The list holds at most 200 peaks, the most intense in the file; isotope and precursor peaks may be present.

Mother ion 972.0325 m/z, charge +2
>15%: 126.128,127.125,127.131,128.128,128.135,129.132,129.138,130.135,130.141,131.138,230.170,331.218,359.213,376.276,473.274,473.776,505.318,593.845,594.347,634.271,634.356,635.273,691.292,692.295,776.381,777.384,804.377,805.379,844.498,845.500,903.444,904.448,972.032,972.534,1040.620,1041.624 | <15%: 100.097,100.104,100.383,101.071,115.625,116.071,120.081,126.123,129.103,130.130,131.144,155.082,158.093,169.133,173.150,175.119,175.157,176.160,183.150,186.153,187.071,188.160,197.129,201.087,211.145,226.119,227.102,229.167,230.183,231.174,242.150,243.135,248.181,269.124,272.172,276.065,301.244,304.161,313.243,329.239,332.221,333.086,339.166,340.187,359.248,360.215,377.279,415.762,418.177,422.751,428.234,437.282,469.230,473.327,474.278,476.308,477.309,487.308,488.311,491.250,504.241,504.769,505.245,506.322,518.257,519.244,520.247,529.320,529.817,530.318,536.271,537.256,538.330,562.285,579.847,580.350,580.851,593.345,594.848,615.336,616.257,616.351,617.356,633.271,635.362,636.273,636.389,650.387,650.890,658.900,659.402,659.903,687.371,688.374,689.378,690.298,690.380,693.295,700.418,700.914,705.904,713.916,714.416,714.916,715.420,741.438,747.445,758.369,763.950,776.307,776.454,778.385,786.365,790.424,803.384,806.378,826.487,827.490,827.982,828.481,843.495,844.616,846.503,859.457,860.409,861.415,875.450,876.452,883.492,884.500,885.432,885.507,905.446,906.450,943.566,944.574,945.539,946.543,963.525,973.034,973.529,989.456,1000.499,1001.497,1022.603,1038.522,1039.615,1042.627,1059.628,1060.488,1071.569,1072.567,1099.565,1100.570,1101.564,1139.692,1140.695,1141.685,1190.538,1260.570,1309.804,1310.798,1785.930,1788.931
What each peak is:
reporter ion	126.123
reporter ion	126.128
reporter ion	127.125
reporter ion	127.131
reporter ion	128.128
reporter ion	128.135
reporter ion	129.132
reporter ion	129.138
reporter ion	130.130
reporter ion	130.135
reporter ion	130.141
reporter ion	131.138
reporter ion	131.144
int VP-CO	169.133
int PL-CO	183.150
int VP	197.129
int PL	211.145
cleaved tag	230.170
cleaved tag M+1	231.174
int LE	243.135
int C[Carbamidomethyl]D	276.065
a1	331.218
a1 M+1	332.221
int C[Carbamidomethyl]DG	333.086
int PLE	340.187
b1	359.213
y1-NH3	359.248
b1 M+1	360.215
y1	376.276
y1 M+1	377.279
int PLEE	469.230
y2-H2O	487.308
y2-H2O M+1	488.311
a2	491.250
y2	505.318
y2 M+1	506.322
b2	519.244
b2 M+1	520.247
b3-H2O	616.257
y3-H2O	616.351
y3-H2O M+1	617.356
b3	634.271
y3	634.356
b3 M+1	635.273
y3 M+1	635.362
b3 M+2	636.273
b4	691.292
b4 M+1	692.295
b4 M+2	693.295
y4	747.445
a5	776.381
a5 M+1	777.384
a5 M+2	778.385
b5-H2O	786.365
b5	804.377
b5 M+1	805.379
b5 M+2	806.378
y5-H2O	826.487
y5-H2O M+1	827.490
y5	844.498
y5 M+1	845.500
y5 M+2	846.503
a6	875.450
a6 M+1	876.452
b6-H2O	885.432
b6	903.444
b6 M+1	904.448
b6 M+2	905.446
b6 M+3	906.450
y6	943.566
y6 M+1	944.574
prec-NH3²⁺	963.525
prec²⁺	972.032
prec²⁺ M+1	972.534
prec²⁺ M+2	973.034
prec²⁺ M+3	973.529
b7	1000.499
b7 M+1	1001.497
y7-H2O	1022.603
y7	1040.620
y7 M+1	1041.624
y7 M+2	1042.627
a8	1071.569
a8 M+1	1072.567
b8	1099.565
b8 M+1	1100.570
b8 M+2	1101.564
y8	1139.692
y8 M+1	1140.695
y10	1309.804
y10 M+1	1310.798
ID: [TMT6plex]-EC[Carbamidomethyl]DGIVPVPLEEK[TMT6plex], probability 99%
Modifications: a TMT 6/10/11-plex tag on the N-terminus, carbamidomethylation on C2 and a TMT 6/10/11-plex tag on K13; Formula: C80[13C]8H145N17[15N]2O27S; Calculated monoisotopic mass: 1942.0487 Da; Matched intensity: 80%; Protein: Small ribosomal subunit protein bS6m (Mrps6, P58064); Organism: Mus musculus; Residues the ladder does not order: none

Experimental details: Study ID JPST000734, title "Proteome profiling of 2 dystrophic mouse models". Sample source (organism): Mus musculus. Sample conditions: strain: C57BL/6 background; material: tibialis anterior muscle; health: mixed: healthy and Duchenne muscular dystrophy models; multiplexed genotypes: wild type, mdx, mdx52 (3 mice each); fraction: IEF fraction 17. Enzyme: trypsin. Note that the data were acquired on Q Exactive with HCD fragmentation.